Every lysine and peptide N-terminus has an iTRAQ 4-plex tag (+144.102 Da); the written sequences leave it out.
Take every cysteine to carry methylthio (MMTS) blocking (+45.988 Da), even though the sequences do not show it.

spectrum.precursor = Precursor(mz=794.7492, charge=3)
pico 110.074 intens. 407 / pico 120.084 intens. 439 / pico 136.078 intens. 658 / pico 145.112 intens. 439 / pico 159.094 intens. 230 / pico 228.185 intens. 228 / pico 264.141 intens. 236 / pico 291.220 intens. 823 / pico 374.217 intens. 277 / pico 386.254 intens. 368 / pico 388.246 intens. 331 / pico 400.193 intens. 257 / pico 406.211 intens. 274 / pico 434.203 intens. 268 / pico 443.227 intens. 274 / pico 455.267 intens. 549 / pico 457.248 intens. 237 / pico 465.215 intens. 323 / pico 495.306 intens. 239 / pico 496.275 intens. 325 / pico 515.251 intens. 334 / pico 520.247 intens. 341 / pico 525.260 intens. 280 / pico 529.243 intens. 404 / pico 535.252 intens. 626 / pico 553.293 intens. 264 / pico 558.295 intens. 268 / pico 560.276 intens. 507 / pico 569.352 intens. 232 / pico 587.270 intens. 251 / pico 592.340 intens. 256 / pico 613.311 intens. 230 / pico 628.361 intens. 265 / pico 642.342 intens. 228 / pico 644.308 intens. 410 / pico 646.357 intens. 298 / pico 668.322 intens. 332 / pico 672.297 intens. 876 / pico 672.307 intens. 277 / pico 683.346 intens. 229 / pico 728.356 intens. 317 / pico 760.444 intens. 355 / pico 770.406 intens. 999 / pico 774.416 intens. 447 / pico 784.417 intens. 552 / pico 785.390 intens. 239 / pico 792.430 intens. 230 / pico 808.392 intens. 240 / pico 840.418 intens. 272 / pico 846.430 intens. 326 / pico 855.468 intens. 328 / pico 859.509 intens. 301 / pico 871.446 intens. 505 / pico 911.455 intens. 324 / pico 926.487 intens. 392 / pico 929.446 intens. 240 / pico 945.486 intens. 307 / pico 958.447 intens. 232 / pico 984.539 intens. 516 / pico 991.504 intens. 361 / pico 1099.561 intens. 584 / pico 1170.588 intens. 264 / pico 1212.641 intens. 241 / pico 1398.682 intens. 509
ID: GIACHIGSQLLDLTPLGEAAGR (99%)
Modifications: only the fixed ones; Calculated monoisotopic mass: 2381.2317 Da; Mass error: -2.5 ppm; Bond coverage: 12 of 21; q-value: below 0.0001; From protein: Diaminopimelate decarboxylase (lysA, A0A2W1KF01); Location: 194-215; Taxon: Acidithiobacillus ferrooxidans; Neutral mass: 2381.226 Da; Order taken from the database: G1-A3, G7-S8, Q9-L10, P15-L16, G17-E18, A19-R22
Interpreted peaks:
m/z 374.217: y4
m/z 560.276: y6
m/z 770.406: y8
m/z 871.446: y9
m/z 984.539: y10
m/z 1099.561: y11
m/z 1212.641: y12
m/z 386.254: b3
m/z 535.252: b4
m/z 672.307: b5
m/z 785.390: b6
m/z 929.446: b8
m/z 1170.588: b10
m/z 642.342: b11^2
m/z 1398.682: b12
m/z 520.247: b9-H2O^2
m/z 846.430: b15-H2O^2
m/z 644.308: a5
m/z 110.074: imm(H)

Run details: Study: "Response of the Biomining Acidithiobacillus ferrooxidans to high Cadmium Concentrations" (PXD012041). The sample originates from Acidithiobacillus ferrooxidans ATCC 53993. Recorded for this sample: strain: ATCC 53993; material: cells; itraq mix: control (114), adapted to 100 mM CdSO4 (115), 60 min shock in 75 mM CdSO4 (116). For digestion, trypsin was used. MS/MS acquired on TripleTOF 5600.